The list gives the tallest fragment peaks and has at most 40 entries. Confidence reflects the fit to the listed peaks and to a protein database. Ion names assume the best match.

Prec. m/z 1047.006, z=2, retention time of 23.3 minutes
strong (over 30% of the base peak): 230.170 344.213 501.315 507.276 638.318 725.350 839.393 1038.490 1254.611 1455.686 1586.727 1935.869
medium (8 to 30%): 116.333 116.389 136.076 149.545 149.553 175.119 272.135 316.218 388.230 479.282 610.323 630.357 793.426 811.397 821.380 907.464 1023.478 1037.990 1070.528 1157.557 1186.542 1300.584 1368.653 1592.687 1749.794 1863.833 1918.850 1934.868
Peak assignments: 175.119 (y1), 388.230 (y3), 501.315 (y4), 630.357 (y5), 793.426 (y6), 907.464 (y7), 1070.528 (y8), 1157.557 (y9), 1254.611 (y10), 1368.653 (y11), 1455.686 (y12), 1586.727 (y13), 1749.794 (y14), 344.213 (b1), 507.276 (b2), 638.318 (b3), 725.350 (b4), 839.393 (b5), 1023.478 (b7), 1186.542 (b8), 1300.584 (b9), 1592.687 (b11), 272.135 (y2-NH3), 821.380 (b5-H2O), 316.218 (a1), 479.282 (a2), 610.323 (a3), 811.397 (a5), 1037.990 (p-H2O(2+)), 1038.490 (p-NH3(2+)), 136.076 (Imm-Y), 230.170 (whole tag)
Interpretation: (+229.16)-NYMSNPSYNYEIVNR [99%]
PTMs: a TMT 6/10/11-plex tag on the N-terminus | Calculated mass: 2091.9887 Da | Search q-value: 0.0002 | Source protein: Cytoplasmic dynein 1 heavy chain 1 (DYNC1H1, Q14204) | Position in protein: 3370-3384 | Precursor neutral mass: 2091.997 Da

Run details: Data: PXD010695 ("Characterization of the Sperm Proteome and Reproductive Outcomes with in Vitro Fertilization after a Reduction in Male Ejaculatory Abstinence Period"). Sample source (organism): Homo sapiens. Conditions of this sample: material: sperm from semen; clinical group: normal. The peptides result from digestion with trypsin. The instrument was Orbitrap Fusion, and the fragmentation method was HCD.